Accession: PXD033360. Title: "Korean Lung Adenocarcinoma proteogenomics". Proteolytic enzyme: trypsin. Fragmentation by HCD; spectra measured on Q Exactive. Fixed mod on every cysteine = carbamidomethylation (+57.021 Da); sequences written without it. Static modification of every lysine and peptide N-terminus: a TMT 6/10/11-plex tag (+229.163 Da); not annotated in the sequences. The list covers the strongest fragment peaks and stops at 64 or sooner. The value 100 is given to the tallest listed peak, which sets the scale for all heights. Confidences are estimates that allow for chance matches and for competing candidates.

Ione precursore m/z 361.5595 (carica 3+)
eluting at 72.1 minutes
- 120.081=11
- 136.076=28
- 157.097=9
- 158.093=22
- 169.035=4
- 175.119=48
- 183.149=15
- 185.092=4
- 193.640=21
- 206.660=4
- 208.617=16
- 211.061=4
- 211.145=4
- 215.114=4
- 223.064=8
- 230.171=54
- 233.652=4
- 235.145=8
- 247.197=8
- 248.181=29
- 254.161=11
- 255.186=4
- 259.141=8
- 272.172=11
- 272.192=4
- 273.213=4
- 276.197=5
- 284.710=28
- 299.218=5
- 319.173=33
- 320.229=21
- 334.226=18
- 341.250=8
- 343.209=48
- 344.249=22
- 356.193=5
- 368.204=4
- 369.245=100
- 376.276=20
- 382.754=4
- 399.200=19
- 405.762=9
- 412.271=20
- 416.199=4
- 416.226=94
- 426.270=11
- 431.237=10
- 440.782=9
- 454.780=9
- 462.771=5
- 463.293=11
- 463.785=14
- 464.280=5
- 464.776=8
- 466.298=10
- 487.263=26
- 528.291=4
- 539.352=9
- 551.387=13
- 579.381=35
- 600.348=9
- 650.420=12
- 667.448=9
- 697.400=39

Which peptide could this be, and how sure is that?
RPLAPSGR
Reliability: very strong

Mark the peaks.
y1 at 175.119, y3 at 319.173, y4 at 416.226, y4 2+ at 208.617, y5 at 487.263, y6 at 600.348, y7 at 697.400, b1 2+ at 193.640, b4 at 667.448, b4 2+ at 334.226, b5 2+ at 382.754, b6 2+ at 426.270, b7 2+ at 454.780, y1-NH3 at 158.093, y2-NH3 at 215.114, y4-NH3 at 399.200, b2-NH3 at 466.298, b2-NH3 2+ at 233.652, b3-NH3 at 579.381, b4-NH3 at 650.420, int PS-CO at 157.097, int PL-CO at 183.149, int PS at 185.092, int PL at 211.145, tag ion at 230.171

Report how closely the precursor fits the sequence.
The theoretical m/z is 361.5592, which gives an error of +0.7 ppm.

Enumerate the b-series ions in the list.
b1, b4, b5, b6 and b7.

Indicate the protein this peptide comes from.
U5 small nuclear ribonucleoprotein TSSC4 (TSSC4, Q9Y5U2), residues 124 to 131.